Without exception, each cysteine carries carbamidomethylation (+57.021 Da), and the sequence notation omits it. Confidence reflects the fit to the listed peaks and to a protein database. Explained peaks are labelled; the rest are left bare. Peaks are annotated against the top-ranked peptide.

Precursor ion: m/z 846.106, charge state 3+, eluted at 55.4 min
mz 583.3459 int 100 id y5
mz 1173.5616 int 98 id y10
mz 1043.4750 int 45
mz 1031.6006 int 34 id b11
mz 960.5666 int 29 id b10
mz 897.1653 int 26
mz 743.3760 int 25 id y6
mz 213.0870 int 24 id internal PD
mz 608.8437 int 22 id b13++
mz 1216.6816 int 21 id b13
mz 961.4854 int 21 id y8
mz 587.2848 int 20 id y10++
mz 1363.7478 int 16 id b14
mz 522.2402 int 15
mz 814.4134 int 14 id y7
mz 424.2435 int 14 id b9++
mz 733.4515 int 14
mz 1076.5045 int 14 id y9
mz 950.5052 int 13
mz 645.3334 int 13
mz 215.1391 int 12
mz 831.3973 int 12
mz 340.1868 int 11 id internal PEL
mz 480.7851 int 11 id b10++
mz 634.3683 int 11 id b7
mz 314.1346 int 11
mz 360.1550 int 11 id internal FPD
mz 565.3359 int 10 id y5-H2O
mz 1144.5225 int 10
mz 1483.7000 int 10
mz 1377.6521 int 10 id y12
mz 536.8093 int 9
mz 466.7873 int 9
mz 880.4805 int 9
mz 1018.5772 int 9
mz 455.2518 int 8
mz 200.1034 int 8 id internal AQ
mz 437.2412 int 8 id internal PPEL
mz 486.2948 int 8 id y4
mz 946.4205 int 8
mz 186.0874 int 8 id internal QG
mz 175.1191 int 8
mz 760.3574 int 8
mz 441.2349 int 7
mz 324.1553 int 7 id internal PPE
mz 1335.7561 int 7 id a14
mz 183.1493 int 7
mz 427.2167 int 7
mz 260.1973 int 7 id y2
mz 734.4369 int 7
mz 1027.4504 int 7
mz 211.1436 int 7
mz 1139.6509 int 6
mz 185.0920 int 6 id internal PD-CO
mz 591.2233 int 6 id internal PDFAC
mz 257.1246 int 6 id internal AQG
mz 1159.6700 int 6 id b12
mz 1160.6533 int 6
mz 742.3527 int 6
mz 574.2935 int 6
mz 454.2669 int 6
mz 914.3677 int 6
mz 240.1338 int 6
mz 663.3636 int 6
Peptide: LALAHGAVNLAQGFPDFACPPELK
Reliability: confident
Molecular formula: C116H178N30O32S; Calculated monoisotopic mass: 2535.2944 Da; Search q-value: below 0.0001; Protein match: Transaminase (FRAAL6066, Q0RCY4); Residues: 31-54; Taxon: Frankia alni; Neutral mass: 2535.296 Da; Order not fixed by the main ion series: L1-A7, V8-N9, P21-E22, L23-K24

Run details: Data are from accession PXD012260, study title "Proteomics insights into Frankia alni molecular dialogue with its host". Sampled organism(s): Frankia alni ACN14a. The sample: strain: ACN14a. The protease here was trypsin. These spectra were measured on Q Exactive.